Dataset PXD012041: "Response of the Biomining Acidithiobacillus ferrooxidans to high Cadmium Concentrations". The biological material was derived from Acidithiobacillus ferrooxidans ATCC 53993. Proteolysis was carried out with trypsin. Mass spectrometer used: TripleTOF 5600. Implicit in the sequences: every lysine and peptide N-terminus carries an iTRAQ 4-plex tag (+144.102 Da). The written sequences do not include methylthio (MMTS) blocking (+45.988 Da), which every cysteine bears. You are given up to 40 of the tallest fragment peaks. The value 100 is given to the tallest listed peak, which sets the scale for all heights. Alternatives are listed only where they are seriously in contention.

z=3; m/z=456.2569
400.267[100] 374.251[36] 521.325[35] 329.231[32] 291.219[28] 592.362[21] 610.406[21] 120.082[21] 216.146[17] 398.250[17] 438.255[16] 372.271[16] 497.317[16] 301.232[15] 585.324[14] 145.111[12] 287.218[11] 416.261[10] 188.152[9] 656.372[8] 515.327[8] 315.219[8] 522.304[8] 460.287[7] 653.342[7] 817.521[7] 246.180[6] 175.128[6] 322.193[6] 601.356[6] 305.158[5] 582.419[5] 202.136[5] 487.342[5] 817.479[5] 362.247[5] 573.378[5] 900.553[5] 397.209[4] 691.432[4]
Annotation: {"120.082": "imm. F", "287.218": "a2", "305.158": "y2-NH3", "315.219": "b2", "322.193": "y2", "398.250": "b3-H2O", "416.261": "b3", "497.317": "b4-H2O", "515.327": "b4", "522.304": "y4", "653.342": "y5"}
Matches:
- GLTVAQMTVFR, 99%
Elemental formula: C58[13C]3H103N16[15N]O16S
Monoisotopic mass: 1365.7560 Da
Share of listed intensity explained: 20%
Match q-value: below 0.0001
From protein: Large ribosomal subunit protein uL10 (rplJ, B5ELX0)
Species: Acidithiobacillus ferrooxidans
Measured neutral mass: 1365.749 Da
Order taken from the database: G1-L2, A5-Q6, T8-V9, F10-R11